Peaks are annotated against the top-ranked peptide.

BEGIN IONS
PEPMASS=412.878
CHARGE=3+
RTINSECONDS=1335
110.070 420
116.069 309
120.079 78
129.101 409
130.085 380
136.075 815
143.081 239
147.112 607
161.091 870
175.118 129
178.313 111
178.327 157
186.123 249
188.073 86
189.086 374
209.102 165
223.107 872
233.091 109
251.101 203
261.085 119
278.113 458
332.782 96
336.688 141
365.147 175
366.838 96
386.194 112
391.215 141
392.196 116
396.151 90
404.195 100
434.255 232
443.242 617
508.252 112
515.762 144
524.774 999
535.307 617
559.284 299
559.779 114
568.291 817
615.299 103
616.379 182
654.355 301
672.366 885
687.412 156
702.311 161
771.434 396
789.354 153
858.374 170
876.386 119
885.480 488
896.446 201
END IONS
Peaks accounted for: 110.070 [Imm-H] | 129.101 [y1-H2O+] | 130.085 [y1-NH3+] | 136.075 [Imm-Y] | 147.112 [y1+] | 161.091 [a2+] | 189.086 [b2+] | 223.107 [internal SY-CO] | 233.091 [internal SY-H2O] | 251.101 [internal SY] | 278.113 [internal YN] | 336.688 [y6++] | 365.147 [internal SYN] | 434.255 [y4+] | 443.242 [y8++] | 515.762 [y9-H2O++] | 524.774 [y9++] | 535.307 [y5+] | 559.284 [y10-H2O++] | 559.779 [y10-NH3++] | 568.291 [y10++] | 654.355 [y6-H2O+] | 672.366 [y6+] | 702.311 [b6+] | 771.434 [y7+] | 885.480 [y8+]
Top candidate: TSYNVHTSSIK
Confidence: 99%
Calculated mass: 1235.6146 Da
Share of listed intensity explained: 77%
Residues the ladder does not order: S8-I10

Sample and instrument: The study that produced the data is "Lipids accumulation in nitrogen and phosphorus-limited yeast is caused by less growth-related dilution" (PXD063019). Species in the dataset: Yarrowia lipolytica and Rhodotorula toruloides. Experimental condition: strain: IFO0880; material: cells; method: label-free data-dependent acquisition, Orbitrap Fusion Lumos. Proteins were digested with trypsin. Fragmentation used: HCD.